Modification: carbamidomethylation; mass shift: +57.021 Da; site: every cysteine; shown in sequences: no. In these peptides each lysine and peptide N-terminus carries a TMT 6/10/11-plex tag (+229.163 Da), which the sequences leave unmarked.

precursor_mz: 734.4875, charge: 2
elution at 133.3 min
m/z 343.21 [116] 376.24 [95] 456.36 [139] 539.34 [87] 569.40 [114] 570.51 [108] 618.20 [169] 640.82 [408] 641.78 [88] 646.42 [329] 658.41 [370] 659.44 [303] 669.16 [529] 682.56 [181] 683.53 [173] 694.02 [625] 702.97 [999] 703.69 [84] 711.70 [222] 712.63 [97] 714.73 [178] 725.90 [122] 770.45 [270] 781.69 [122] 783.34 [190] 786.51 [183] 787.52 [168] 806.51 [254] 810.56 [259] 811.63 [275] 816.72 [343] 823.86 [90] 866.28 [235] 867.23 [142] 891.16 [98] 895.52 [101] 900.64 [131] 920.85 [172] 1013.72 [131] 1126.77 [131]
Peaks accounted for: 376.24 -> y1 +K, 658.41 -> y4 +QPG, 786.51 -> y5 +Q, 343.21 -> b1 +I, 456.36 -> b2 +L, 569.40 -> b3 +L, 682.56 -> b4 +I, 810.56 -> b5 +Q
Match: ILLIQQPGK
Estimated confidence: 0.99
Formula: C63[13C]8H124N14[15N]2O16
Cleavages seen: 6 of 8
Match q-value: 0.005
Specificity: one end was not made by the enzyme
Residues whose order the peaks leave open: Q6-G8

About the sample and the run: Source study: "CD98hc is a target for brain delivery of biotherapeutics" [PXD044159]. Biological source: Homo sapiens. Protease used: trypsin. Instrument and fragmentation method: Orbitrap Fusion, CID. Fragment tolerance: 0.5 m/z.